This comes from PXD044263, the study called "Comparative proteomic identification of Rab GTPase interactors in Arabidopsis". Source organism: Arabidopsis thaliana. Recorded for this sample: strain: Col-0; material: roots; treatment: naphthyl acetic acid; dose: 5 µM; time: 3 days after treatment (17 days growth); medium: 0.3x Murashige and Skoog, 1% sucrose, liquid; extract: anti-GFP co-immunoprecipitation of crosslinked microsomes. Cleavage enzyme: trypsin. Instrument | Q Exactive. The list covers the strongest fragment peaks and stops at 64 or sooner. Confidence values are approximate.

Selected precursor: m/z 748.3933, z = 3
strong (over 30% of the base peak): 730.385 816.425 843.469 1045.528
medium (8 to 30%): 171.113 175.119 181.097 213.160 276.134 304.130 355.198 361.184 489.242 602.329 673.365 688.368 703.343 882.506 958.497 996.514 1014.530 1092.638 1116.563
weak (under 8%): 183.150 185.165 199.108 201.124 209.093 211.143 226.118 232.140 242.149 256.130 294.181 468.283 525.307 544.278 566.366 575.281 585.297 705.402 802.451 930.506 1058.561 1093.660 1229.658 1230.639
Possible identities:
1. IPSAVGYQPTLASDLGALQE[+57.0215]R (confidence 0.75)
Neutral mass: 2242.158 Da
Fragment annotation: y1 (175.119), y2 (361.184), y2(2+) (181.097), y3 (489.242), y4 (602.329), y5 (673.365), y6 (730.385), y7 (843.469), y8 (958.497), y9 (1045.528), y10 (1116.563), y11 (1229.658), b2 (211.143), b5 (468.283), b6 (525.307), b7 (688.368), b8 (816.425), b10 (1014.530), y4-NH3 (585.297), b10-H2O (996.514), a2 (183.150), int(AV) (171.113), int(PT) (199.108), int(QP) (226.118), int(LQ) (242.149), int(PSA) (256.130), int(PSAV) (355.198), int(PSAVGY) (575.281)